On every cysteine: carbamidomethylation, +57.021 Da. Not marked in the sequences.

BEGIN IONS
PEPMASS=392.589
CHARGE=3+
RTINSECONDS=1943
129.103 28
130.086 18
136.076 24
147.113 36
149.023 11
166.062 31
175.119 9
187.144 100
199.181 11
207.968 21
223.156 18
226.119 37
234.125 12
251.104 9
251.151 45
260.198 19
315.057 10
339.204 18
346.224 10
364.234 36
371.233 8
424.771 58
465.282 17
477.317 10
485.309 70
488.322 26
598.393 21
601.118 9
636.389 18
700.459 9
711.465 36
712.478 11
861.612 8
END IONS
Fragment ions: y1-H2O (129.103), y1-NH3 (130.086), y1 (147.113), a2 (187.144), internal IH-CO (223.156), internal PQ (226.119), internal IH (251.151), y2 (260.198), internal LPQ (339.204), internal IIH (364.234), y3-NH3 (371.233), y7²⁺ (424.771), b4 (465.282), internal IIHI (477.317), y4 (485.309), y5 (598.393)
Top hit: TIIHILPQLK (confidence 0.99)
Matched intensity: 67%
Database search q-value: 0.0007

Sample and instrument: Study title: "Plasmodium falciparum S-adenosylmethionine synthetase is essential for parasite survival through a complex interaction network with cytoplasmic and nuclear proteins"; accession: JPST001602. Digestion enzyme: trypsin. Fragmentation mode: HCD.